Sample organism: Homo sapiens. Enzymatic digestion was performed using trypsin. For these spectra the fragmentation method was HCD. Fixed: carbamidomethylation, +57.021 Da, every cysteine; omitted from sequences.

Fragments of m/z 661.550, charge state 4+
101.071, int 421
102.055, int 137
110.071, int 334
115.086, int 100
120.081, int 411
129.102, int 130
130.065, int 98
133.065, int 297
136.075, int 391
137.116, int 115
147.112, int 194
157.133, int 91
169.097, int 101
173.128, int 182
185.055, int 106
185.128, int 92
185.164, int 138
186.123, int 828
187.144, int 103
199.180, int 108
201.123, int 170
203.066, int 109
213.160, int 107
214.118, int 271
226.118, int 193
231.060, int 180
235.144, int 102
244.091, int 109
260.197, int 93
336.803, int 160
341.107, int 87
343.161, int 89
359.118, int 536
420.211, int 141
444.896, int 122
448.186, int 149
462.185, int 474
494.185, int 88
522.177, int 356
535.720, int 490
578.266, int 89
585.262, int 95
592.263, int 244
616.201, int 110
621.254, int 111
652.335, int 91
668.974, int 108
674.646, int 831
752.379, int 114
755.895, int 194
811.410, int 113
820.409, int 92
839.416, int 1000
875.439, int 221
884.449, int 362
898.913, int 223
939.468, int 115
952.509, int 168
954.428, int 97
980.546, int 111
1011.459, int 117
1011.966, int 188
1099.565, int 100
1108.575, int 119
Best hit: DDQYVPQCDDLGHFIPLQCHGK at M+1 (high)
Calculated monoisotopic mass: 2641.1690 Da | Matched intensity: 56% | Cleavages seen: 9 of 21 | Protein: Nidogen-2 (NID2, Q14112) | Residues: 1036-1057 | Measured neutral mass: 2642.171 Da (M+1 peak) | Stretches of unproven order: P6-Q7, C8-H13, P16-G21
Identified fragments:
101.071  immonium Q
110.071  immonium H
120.081  immonium F
129.102  y1-H2O
136.075  immonium Y
147.112  y1
186.123  y2-H2O
203.066  a2
226.118  internal PQ
231.060  b2
244.091  internal DQ
341.107  b3-H2O
359.118  b3
420.211  y7^2
494.185  a4
522.177  b4
616.201  internal PQCDD
621.254  b5
674.646  y17^3
752.379  y13-H2O^2
839.416  y7
898.913  y15^2
952.509  y8
954.428  y16-NH3^2
1011.459  y17^2
1011.966  y17^2 M+1
1099.565  y9